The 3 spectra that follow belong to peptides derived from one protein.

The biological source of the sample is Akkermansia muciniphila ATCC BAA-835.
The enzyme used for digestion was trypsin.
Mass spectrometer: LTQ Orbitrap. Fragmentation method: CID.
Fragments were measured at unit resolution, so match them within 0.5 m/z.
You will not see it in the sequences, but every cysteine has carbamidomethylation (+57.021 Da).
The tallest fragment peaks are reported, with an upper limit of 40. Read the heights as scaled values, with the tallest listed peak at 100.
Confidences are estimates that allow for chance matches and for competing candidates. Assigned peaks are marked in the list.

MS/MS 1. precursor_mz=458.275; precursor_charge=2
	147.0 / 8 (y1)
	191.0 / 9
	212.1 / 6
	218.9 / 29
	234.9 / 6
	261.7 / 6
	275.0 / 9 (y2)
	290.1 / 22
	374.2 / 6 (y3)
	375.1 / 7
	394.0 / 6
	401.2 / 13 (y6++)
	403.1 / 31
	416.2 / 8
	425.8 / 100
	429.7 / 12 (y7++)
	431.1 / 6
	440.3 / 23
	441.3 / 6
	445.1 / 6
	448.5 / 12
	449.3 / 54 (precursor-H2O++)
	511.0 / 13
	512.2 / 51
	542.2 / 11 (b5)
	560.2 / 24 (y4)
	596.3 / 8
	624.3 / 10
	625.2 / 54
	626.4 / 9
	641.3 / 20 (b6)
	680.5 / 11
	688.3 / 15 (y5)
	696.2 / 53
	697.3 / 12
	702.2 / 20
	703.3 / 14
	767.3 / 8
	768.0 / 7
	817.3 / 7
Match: GGLQWVKK, near certain, 99%

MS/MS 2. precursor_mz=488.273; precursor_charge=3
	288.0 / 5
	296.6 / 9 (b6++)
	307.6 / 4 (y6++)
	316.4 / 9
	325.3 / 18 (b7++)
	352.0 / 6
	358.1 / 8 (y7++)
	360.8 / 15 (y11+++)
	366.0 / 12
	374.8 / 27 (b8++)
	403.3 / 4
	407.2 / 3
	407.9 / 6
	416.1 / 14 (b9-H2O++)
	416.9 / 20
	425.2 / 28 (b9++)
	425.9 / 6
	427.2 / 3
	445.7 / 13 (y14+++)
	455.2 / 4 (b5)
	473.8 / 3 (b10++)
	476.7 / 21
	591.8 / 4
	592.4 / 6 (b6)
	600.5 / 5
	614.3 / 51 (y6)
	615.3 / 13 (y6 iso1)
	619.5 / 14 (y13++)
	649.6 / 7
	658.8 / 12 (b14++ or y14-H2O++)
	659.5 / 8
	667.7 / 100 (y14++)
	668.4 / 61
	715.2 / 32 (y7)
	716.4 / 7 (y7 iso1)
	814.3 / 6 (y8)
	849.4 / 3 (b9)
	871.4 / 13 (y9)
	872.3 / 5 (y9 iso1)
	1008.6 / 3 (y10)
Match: KPASAHGVTPSPSVK, near certain, 99%

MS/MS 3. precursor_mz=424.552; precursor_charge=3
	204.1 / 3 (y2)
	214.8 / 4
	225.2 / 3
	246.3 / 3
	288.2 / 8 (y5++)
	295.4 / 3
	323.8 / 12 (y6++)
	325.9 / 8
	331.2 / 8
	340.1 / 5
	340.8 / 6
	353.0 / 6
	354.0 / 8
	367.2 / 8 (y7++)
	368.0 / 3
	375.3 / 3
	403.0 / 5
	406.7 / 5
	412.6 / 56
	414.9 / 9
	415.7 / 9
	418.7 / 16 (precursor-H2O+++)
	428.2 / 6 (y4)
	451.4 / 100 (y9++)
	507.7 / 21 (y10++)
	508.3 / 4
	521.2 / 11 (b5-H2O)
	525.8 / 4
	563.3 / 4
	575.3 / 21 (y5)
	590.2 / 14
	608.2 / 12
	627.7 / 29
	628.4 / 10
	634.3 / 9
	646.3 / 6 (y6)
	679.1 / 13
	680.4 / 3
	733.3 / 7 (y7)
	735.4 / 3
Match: QEIPASAFSHGK, near certain, 99%

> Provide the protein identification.
Sulfatase (Amuc_0451, B2UNH7).

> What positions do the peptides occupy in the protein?
GGLQWVKK (271-278), KPASAHGVTPSPSVK (586-600), QEIPASAFSHGK (705-716).

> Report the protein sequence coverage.
35 of 719 amino acid residues (5%).